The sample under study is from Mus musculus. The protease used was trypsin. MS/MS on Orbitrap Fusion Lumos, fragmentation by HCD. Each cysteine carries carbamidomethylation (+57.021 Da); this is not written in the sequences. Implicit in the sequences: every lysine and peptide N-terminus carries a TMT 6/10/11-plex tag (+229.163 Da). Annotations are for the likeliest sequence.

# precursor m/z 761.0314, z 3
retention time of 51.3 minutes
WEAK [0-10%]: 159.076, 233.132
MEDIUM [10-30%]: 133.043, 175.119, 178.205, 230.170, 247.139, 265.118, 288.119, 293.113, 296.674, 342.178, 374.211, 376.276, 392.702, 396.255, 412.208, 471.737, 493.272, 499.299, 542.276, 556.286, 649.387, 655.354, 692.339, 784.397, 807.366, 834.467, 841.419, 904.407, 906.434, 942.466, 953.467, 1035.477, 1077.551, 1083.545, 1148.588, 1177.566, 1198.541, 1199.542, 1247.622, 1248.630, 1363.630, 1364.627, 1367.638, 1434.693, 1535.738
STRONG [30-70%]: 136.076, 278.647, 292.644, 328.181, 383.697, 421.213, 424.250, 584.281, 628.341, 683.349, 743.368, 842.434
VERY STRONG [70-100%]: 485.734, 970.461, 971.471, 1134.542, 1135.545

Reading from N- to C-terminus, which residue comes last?
The residue is arginine (R).

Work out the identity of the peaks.
- 133.04: immonium C(cam)
- 136.08: immonium Y
- 159.08: internal TG
- 175.12: y1
- 230.17: cleaved tag
- 265.12: internal YE-CO
- 288.12: internal TGE
- 292.64: b3++
- 293.11: internal YE
- 342.18: b4++
- 383.70: b5-H2O++
- 392.70: b5++
- 396.26: a2
- 412.21: b6-H2O++
- 421.21: b6++
- 424.25: b2
- 485.73: b7++
- 499.30: y4-CH4SO
- 542.28: b8++
- 556.29: a3
- 584.28: b3
- 628.34: y5-CH4SO
- 655.35: a4
- 683.35: b4
- 692.34: y5
- 743.37: y6-CH4SO
- 784.40: b5
- 807.37: y6
- 841.42: b6
- 842.43: y7-CH4SO
- 906.43: y7
- 942.47: a7
- 970.46: b7
- 971.47: b7 isotope
- 1035.48: y8
- 1083.55: b8
- 1134.54: y9-CH4SO
- 1135.55: y9-CH4SO isotope
- 1198.54: y9
- 1199.54: y9 isotope
- 1247.62: y10-CH4SO
- 1248.63: y10-CH4SO isotope

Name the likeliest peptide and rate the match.
- GHCVTGEIYEVDEQM(ox)LR: 99%

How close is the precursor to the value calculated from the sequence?
Compared with the calculated m/z (761.0312), the error amounts to +0.3 ppm.

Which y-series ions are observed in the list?
y1, y5, y6, y7, y8 and y9.

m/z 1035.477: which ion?
m/z 1035.477 is assigned as y8, that is, the last 8 residues (EVDEQMLR), charge 1+.